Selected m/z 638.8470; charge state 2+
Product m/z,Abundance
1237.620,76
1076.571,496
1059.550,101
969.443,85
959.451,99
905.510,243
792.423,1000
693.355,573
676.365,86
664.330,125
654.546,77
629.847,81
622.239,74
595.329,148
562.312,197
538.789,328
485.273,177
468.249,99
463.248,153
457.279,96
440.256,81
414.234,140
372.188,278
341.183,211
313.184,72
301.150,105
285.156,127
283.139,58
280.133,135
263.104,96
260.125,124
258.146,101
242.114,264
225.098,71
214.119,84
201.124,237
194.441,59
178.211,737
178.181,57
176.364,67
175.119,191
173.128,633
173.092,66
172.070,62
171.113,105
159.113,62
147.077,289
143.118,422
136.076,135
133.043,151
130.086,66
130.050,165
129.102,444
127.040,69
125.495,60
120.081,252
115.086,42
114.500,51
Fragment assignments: y3 +C(+57.02)RK 463.248; y4 +V 562.312; y5 +M 693.355; y6 +V 792.423; y7 +I 905.510; y9 +GN 1076.571; y9 2+ 538.789; y10 2+ +L 595.329; b2 +SL 201.124; b3 +G 258.146; b4 +N 372.188; b5 +I 485.273; y1-H2O 129.102; y1-NH3 130.086; y9-NH3 1059.550; b5-NH3 468.249; a2 173.128; a5 457.279; precursor-H2O 2+ 629.847; internal LG-CO 143.118; internal LG 171.113; internal GN 172.070; internal LGN 285.156; immonium C(cam) 133.043
Putative peptide: SLGNIVMVC(+57.02)RK
Confidence: secure
Monoisotopic mass: 1275.6791 Da; Intensity explained: 59%; Backbone bonds with an ion: 8 of 10; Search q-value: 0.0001

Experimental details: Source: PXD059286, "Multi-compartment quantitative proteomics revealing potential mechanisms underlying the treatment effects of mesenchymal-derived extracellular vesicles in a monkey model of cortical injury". The specimen is from Macaca mulatta. Conditions of this sample: material: depleted plasma; health: cortical injury of primary motor cortex; time: 14 days after injury (before second infusion). Protein digestion was performed with trypsin. Tandem mass spectra were obtained on Orbitrap Fusion Lumos by means of HCD fragmentation.